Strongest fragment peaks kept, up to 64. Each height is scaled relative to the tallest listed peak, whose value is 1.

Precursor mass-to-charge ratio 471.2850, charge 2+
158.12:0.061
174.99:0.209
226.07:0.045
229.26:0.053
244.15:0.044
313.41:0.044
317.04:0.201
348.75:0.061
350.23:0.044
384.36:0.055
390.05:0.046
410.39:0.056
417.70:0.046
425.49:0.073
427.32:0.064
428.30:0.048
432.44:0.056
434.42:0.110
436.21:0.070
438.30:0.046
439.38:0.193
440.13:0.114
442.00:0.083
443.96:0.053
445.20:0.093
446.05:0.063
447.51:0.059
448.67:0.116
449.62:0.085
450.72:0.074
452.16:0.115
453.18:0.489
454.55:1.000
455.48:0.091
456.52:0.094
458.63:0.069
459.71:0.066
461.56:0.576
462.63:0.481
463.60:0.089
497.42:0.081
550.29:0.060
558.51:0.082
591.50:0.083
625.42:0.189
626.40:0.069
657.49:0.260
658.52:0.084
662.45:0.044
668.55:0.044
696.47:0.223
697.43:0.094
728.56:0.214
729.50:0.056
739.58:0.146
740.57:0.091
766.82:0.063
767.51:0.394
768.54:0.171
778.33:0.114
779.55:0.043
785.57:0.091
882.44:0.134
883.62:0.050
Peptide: (+57.02)-RAVLQAAR (0.60)
Neutral mass: 940.555 Da
Assigned peaks:
158.12	y1-NH3
174.99	y1
229.26	y2-NH3
317.04	y3
384.36	b3
427.32	y4-H2O
445.20	y4
497.42	b4
558.51	y5
625.42	b5
626.40	b5 13C
657.49	y6
658.52	y6 13C
696.47	b6
697.43	b6 13C
728.56	y7
729.50	y7 13C
767.51	b7
768.54	b7 13C

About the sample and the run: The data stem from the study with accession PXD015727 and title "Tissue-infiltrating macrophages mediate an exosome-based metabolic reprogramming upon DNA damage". The sample derives from Mus musculus. Cleaved with trypsin. Acquisition was done on LTQ Orbitrap. The fragment scans are low resolution (about ±0.5 m/z).